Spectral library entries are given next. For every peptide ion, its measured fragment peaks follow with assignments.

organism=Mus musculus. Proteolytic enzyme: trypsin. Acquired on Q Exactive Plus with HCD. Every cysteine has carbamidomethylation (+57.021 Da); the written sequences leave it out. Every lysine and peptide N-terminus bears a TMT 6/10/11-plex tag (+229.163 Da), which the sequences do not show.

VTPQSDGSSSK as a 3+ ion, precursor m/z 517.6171
m/z 115.087: 10
m/z 145.060: 4 "internal GS"
m/z 147.076: 4 "internal SS-CO"
m/z 157.060: 7 "internal SS-H2O"
m/z 158.092: 5
m/z 173.149: 5
m/z 175.071: 5 "internal SS"
m/z 175.118: 15
m/z 175.156: 4
m/z 176.159: 9
m/z 188.159: 6
m/z 203.065: 7 "internal SD"
m/z 226.118: 17 "internal PQ"
m/z 230.169: 100 "whole tag"
m/z 241.169: 4
m/z 242.076: 4 "internal SDG-H2O"
m/z 247.195: 4
m/z 248.180: 4
m/z 250.175: 8
m/z 255.167: 4
m/z 260.087: 6 "internal SDG"
m/z 262.207: 4
m/z 266.667: 4 "y3-H2O 2+"
m/z 272.686: 10
m/z 273.211: 4
m/z 288.166: 4
m/z 301.178: 4
m/z 301.243: 11 "a1"
m/z 328.201: 4
m/z 329.237: 27 "b1"
m/z 376.274: 44 "y1"
m/z 386.259: 14
m/z 386.295: 5
m/z 402.290: 5 "a2"
m/z 412.274: 10 "b2-H2O"
m/z 416.233: 11
m/z 424.290: 6
m/z 429.283: 5
m/z 430.285: 100 "b2"
m/z 433.296: 6
m/z 463.306: 44 "y2"
m/z 503.265: 4
m/z 508.809: 4
m/z 514.318: 4
m/z 544.364: 16
m/z 550.338: 34 "y3"
m/z 601.349: 4
m/z 602.332: 4
m/z 619.395: 6
m/z 627.402: 6 "a4"
m/z 637.370: 9 "y4"
m/z 655.395: 23 "b4"
m/z 658.369: 4
m/z 676.379: 4 "y5-H2O"
m/z 694.391: 13 "y5"
m/z 697.410: 4
m/z 742.427: 4 "b5"
m/z 746.330: 4
m/z 809.417: 4 "y6"
m/z 857.450: 4 "b6"
m/z 876.501: 11
m/z 877.501: 13
m/z 879.507: 13
m/z 896.445: 5 "y7"
Conf.: 0.99

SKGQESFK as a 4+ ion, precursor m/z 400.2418
m/z 102.055: 14 "Imm-E"
m/z 103.054: 6
m/z 110.071: 4
m/z 120.081: 87 "Imm-F"
m/z 153.065: 2
m/z 157.125: 5
m/z 171.076: 4
m/z 172.075: 4
m/z 173.149: 4
m/z 175.156: 4
m/z 176.159: 5
m/z 186.152: 2
m/z 188.159: 2
m/z 199.071: 4
m/z 207.112: 10
m/z 230.169: 68 "whole tag"
m/z 241.081: 7
m/z 248.180: 5
m/z 262.175: 6 "y2 2+"
m/z 262.206: 2
m/z 281.076: 2
m/z 323.235: 2
m/z 323.735: 25
m/z 337.230: 2
m/z 337.733: 30 "b2 2+"
m/z 352.246: 15
m/z 359.248: 2 "y1-NH3"
m/z 366.243: 46 "b3 2+"
m/z 374.253: 2
m/z 374.756: 54
m/z 376.274: 100 "y1"
m/z 382.197: 8
m/z 382.264: 2
m/z 407.761: 2
m/z 415.772: 2
m/z 416.275: 54
m/z 421.759: 2 "b4-NH3 2+"
m/z 429.772: 7
m/z 430.272: 76 "b4 2+"
m/z 472.283: 6
m/z 480.294: 2
m/z 480.796: 38
m/z 485.788: 4 "b5-H2O 2+"
m/z 486.282: 5 "b5-NH3 2+"
m/z 494.294: 5
m/z 494.793: 40 "b5 2+"
m/z 506.793: 6
m/z 515.306: 4
m/z 515.798: 4
m/z 520.790: 5
m/z 522.341: 2
m/z 523.306: 2
m/z 523.342: 44 "y2"
m/z 524.311: 8
m/z 529.304: 14 "b6-H2O 2+"
m/z 538.309: 14 "b6 2+"
m/z 580.540: 4
m/z 592.370: 2
m/z 593.391: 2
m/z 610.374: 17 "y3"
m/z 671.333: 2
m/z 702.409: 2
m/z 703.412: 2
m/z 921.482: 2
Conf.: 0.99

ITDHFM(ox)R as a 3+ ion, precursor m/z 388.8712
m/z 100.087: 4
m/z 110.071: 100 "Imm-H"
m/z 112.087: 3 "Imm-R-NH3"
m/z 116.071: 3
m/z 120.081: 24 "Imm-F"
m/z 157.108: 3 "y1-H2O"
m/z 158.092: 6 "y1-NH3"
m/z 160.143: 2
m/z 175.118: 22 "y1"
m/z 176.159: 2
m/z 190.060: 2
m/z 199.107: 2
m/z 201.097: 4
m/z 203.117: 3
m/z 213.649: 3
m/z 216.121: 2
m/z 220.621: 2
m/z 230.169: 20 "whole tag"
m/z 231.112: 2
m/z 236.066: 2
m/z 241.129: 6
m/z 248.180: 6
m/z 253.092: 2 "internal DH"
m/z 257.138: 3
m/z 258.155: 23 "y2-CH4SO"
m/z 263.190: 2
m/z 271.644: 11 "y4-CH4SO 2+"
m/z 287.191: 2
m/z 302.238: 3
m/z 303.176: 3
m/z 303.241: 7
m/z 303.643: 2 "y4 2+"
m/z 308.134: 2
m/z 315.258: 10 "a1"
m/z 322.152: 3 "y2"
m/z 325.694: 12
m/z 329.156: 3
m/z 334.699: 9
m/z 339.690: 6 "b4-H2O 2+"
m/z 343.253: 13 "b1"
m/z 348.696: 13 "b4 2+"
m/z 361.535: 10
m/z 367.538: 12 "parent-CH4SO 3+"
m/z 372.279: 2
m/z 376.274: 3
m/z 399.227: 4
m/z 400.274: 9
m/z 405.223: 45 "y3-CH4SO"
m/z 408.233: 10
m/z 426.289: 3 "b2-H2O"
m/z 440.235: 4
m/z 444.300: 7 "b2"
m/z 461.327: 2
m/z 469.221: 4 "y3"
m/z 487.341: 4
m/z 499.342: 3
m/z 515.303: 3
m/z 541.316: 2 "b3-H2O"
m/z 542.282: 7 "y4-CH4SO"
m/z 559.327: 64 "b3"
m/z 678.373: 4 "b4-H2O"
m/z 696.384: 4 "b4"
m/z 740.341: 2
m/z 758.355: 3 "y6-CH4SO"
Conf.: 0.99